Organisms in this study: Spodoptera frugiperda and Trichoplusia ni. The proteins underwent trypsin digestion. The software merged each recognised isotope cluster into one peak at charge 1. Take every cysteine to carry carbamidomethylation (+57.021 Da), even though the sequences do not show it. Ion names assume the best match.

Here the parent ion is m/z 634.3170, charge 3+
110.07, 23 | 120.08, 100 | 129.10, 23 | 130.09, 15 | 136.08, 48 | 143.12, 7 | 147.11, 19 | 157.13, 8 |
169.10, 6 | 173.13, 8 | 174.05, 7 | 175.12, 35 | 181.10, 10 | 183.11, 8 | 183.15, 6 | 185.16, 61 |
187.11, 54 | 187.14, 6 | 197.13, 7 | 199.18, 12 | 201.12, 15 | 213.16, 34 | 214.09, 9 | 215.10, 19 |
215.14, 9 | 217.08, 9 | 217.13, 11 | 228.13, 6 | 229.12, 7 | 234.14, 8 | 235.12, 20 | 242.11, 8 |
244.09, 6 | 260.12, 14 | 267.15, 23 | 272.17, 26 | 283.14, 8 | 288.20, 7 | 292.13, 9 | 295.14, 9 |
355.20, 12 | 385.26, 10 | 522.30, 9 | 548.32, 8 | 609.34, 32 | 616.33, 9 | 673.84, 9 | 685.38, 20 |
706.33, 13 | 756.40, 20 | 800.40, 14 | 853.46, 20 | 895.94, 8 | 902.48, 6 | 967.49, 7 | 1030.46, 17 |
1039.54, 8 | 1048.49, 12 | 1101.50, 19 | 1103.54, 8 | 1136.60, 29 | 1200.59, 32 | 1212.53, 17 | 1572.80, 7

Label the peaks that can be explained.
[(175.12, "y1+"), (288.20, "y2+"), (522.30, "y4+"), (609.34, "y5+"), (756.40, "y6+"), (853.46, "y7+"), (706.33, "b6+"), (1048.49, "b9+"), (181.10, "b2-CH4SO+"), (110.07, "Imm-H"), (120.08, "Imm-F"), (136.08, "Imm-Y")]

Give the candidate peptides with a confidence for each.
M[Oxidation]PPHVQIDNPFSYALR
Match confidence: 0.99
Other contenders: none

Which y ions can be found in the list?
y1, y2, y4, y5, y6 and y7.

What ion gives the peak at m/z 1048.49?
Identity of m/z 1048.49: b9+ - the first 9 residues (MPPHVQIDN), charge 1+.

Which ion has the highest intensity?
The ion Imm-F accounts for m/z 120.08: the immonium ion of phenylalanine.

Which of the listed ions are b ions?
b6 and b9.